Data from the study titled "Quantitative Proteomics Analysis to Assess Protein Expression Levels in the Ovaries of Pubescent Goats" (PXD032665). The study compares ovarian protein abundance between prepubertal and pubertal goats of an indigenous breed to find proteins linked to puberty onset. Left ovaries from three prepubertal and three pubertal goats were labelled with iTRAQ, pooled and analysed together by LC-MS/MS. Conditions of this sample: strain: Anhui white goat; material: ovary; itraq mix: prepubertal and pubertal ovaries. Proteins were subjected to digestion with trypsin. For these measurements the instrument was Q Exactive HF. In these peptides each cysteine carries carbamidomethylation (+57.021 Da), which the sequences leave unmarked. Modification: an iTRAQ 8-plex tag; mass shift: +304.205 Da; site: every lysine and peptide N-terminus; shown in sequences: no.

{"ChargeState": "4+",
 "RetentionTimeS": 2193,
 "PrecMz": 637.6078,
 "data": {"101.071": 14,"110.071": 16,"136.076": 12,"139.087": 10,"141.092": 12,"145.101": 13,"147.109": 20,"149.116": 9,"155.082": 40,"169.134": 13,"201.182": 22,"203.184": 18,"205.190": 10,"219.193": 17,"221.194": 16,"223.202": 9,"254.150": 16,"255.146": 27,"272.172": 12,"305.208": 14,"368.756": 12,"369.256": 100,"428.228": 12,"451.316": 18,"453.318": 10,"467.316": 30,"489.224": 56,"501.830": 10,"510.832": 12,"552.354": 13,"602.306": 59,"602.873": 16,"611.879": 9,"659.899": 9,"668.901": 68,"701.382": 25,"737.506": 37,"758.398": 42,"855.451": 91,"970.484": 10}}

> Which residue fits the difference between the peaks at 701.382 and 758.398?
A residue mass of 57.021, that of glycine (G), matches the observed gap of 57.016.

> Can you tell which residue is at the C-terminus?
Arginine (R)

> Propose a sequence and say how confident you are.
{"KPVSTTNLQDPGVLGCPR": "confident"}

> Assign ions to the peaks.
272.172 y2
489.224 y4
602.306 y5
701.382 y6
758.398 y7
855.451 y8
428.228 y8++
970.484 y9
737.506 b1
369.256 b1++
467.316 b3++
510.832 b4++
611.879 b6++
668.901 b7++
255.146 y2-NH3
501.830 b4-H2O++
552.354 b5-H2O++
602.873 b6-H2O++
659.899 b7-H2O++
155.082 internal PG
254.150 internal PGV
101.071 imm(Q)

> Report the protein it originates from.
Nucleoporin 205 (NUP205, A0A452DRT4), residues 1004 to 1021 (not unique: other genes encoding it, 1).

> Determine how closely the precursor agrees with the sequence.
Calc. m/z 637.6098, error -3.1 ppm.

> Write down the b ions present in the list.
b1, b3, b4, b6 and b7.

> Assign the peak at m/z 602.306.
Ion y5 is the peak at m/z 602.306: the last 5 residues (LGCPR), charge 1+.